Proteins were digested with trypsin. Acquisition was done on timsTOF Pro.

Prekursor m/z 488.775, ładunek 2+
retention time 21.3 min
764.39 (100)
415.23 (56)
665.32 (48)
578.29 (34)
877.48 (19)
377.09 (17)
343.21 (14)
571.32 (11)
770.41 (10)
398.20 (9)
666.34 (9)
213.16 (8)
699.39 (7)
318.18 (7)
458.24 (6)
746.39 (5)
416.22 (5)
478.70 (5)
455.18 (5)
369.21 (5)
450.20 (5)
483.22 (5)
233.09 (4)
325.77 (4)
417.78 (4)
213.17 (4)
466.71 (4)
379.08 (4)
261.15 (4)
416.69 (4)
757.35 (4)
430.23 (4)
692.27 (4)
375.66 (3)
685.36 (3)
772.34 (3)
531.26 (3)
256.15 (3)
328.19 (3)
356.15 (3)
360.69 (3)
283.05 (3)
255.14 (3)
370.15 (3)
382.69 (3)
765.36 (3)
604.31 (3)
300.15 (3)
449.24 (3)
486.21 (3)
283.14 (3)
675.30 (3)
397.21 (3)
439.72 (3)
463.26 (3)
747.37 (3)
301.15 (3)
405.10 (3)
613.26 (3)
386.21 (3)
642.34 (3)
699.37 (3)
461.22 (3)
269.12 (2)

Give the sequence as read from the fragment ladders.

The precursor, m/z 488.775 with charge state 2+, has neutral mass 975.535 Da.

y-ion series, C-terminus onward, starting at 19.018 (water plus a proton):
y2 261.15: +242.13 = a gap that could be E + L/I, or K + N
y3 318.18: +57.03 = G
y4 415.23: +97.05 = P
y5 578.29: +163.06 = Y
y6 665.32: +87.03 = S
y7 764.39: +99.07 = V
y8 877.48: +113.09 = L/I
From: last y ion; to: whole peptide (MH+); difference: 99.06 = V

From these steps alone: VLVSYPG{242.13}. Leu and Ile weigh the same, so both are written L.

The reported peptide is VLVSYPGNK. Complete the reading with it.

- NK: calculated 242.138, observed 242.13
Its calculated mass is 975.539 Da, and the precursor gives 975.535.

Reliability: almost certain
Fragment matches: y2 (261.15), y3 (318.18), y4 (415.23), y5 (578.29), y6 (665.32), y7 (764.39), y7²⁺ (382.69), y8 (877.48), b2 (213.16), y3-NH3 (301.15), y4-NH3 (398.20), y7-H2O (746.39), y7-NH3 (747.37), y8-H2O²⁺ (430.23), internal PGN (269.12), internal LVSY (463.26)